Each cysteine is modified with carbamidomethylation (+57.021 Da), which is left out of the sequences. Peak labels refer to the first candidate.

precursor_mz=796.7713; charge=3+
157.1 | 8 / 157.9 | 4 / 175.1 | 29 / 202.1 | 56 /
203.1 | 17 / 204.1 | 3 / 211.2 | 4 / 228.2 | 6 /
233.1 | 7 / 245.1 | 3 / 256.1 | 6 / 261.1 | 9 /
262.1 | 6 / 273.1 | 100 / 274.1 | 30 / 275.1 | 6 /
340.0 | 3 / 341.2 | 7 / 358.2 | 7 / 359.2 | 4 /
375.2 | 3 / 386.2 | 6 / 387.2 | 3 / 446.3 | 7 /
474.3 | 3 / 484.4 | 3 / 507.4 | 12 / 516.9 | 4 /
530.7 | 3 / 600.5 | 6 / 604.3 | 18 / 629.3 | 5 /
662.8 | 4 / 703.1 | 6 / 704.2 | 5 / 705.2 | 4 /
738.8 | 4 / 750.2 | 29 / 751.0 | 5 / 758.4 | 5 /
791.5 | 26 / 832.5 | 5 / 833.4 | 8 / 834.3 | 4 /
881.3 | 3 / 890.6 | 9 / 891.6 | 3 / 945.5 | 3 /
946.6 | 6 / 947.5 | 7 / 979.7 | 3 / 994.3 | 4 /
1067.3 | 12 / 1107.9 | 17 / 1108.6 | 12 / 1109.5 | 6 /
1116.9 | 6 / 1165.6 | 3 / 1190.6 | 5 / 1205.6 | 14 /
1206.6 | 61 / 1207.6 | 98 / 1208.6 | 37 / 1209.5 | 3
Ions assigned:
273.1	y2-NH3
202.1	y3 2+
175.1	y1
750.2	y13 2+
1107.9	b20 2+ or y20-H2O 2+
1067.3	y19 2+
507.4	y8 2+
890.6	b8
157.1	y1-H2O
947.5	b9
228.2	a2
1116.9	y20 2+
256.1	b2
386.2	y3-NH3
600.5	y10 2+
629.3	y5
891.6	b8 iso1
Ranked matches:
  RVPVVSHDGLEADRVELILDR (0.99)
PTMs: none; Precursor mass error: -0.0 ppm; From protein: Alanine--tRNA ligase (alaS, A0QWQ4); Location: 486-506; Species: Mycolicibacterium smegmatis; Order not shown by the fragments: P3-D8, L10-E11, A12-D13, R14-E16, L19-D20

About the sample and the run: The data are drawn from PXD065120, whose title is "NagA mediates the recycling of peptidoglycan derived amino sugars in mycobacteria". The biological source of the sample is Mycolicibacterium smegmatis. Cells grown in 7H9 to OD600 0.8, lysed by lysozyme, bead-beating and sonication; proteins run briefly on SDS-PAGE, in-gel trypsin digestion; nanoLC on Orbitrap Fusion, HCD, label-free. The proteins underwent trypsin digestion. MS instrument: Orbitrap Fusion. MS2 resolution: low (0.5 m/z tolerance).